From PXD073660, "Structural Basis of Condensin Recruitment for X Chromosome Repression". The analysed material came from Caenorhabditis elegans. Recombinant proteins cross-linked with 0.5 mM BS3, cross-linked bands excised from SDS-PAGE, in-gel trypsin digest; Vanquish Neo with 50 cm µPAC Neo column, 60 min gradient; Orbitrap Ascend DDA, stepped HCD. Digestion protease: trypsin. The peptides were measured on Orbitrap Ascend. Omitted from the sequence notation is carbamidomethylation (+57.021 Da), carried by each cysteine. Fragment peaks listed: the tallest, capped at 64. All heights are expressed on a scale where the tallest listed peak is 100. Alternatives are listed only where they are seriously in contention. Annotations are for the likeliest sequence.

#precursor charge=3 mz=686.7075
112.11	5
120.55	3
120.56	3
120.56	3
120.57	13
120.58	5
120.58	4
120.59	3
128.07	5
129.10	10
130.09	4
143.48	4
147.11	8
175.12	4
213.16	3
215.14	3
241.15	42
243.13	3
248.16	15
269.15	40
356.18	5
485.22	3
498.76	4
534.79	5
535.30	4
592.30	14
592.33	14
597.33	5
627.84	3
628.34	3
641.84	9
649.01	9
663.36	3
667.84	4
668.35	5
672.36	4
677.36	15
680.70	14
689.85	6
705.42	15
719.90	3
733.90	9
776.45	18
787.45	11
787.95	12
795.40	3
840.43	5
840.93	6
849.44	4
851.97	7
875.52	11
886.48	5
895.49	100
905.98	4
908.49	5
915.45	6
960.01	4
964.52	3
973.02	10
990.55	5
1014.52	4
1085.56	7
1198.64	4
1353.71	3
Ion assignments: 147.11: y1 +K, 248.16: y2 +T, 592.33: y6, 705.42: y7 +I, 776.45: y8 +A, 875.52: y9 +V, 990.55: y10 +D, 787.45: y15^2, 851.97: y16^2 +E, 895.49: y17^2 +S, 597.33: y17^3, 960.01: y18^2 +E, 269.15: b2 +[Delta:H(2)C(2)]-IE, 356.18: b3 +S, 485.22: b4 +E, 534.79: b9^2, 592.30: b10^2 +D, 641.84: b11^2 +V, 1353.71: b12 +A, 677.36: b12^2, 733.90: b13^2 +I, 849.44: b16^2 +GSS, 905.98: b17^2 +I, 129.10: y1-H2O, 130.09: y1-NH3, 886.48: y17-H2O^2, 668.35: b12-H2O^2, 840.43: b16-H2O^2, 840.93: b16-NH3^2, 112.11: a1, 241.15: a2, 680.70: parent-H2O^3, 215.14: IT internal, 787.95: y15^2 isotope
Call: [Delta:H(2)C(2)]-IESEGLRKEDVAIGSSITK - possible, 60%; or something unlisted - possible, 40%
Measured neutral mass: 2057.101 Da